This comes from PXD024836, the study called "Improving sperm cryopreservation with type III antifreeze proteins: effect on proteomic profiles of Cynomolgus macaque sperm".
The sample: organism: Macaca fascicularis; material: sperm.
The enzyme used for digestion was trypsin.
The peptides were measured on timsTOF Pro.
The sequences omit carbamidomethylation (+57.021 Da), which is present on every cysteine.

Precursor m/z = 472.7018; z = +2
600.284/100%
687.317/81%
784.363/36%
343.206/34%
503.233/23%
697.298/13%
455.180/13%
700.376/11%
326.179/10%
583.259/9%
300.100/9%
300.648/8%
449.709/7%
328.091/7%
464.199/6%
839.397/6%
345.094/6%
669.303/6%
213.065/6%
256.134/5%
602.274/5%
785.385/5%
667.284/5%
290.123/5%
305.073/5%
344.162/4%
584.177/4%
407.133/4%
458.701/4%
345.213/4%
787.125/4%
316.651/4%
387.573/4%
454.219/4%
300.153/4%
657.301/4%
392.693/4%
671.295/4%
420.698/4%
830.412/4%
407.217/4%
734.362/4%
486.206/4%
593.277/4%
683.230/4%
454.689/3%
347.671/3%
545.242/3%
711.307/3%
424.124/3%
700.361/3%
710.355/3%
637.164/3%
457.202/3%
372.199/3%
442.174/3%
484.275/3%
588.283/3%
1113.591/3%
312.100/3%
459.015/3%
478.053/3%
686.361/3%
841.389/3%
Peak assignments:
y3	343.21
y4	503.23
y5	600.28
y5^2	300.65
y6	687.32
y6^2	344.16
b4	442.17
y3-NH3	326.18
y4-NH3	486.21
y5-NH3	583.26
y6-H2O	669.30
Candidate: PCSPCPAR (80%) / CPSPCPAR (15%)
Two adjacent residues could be the other way round.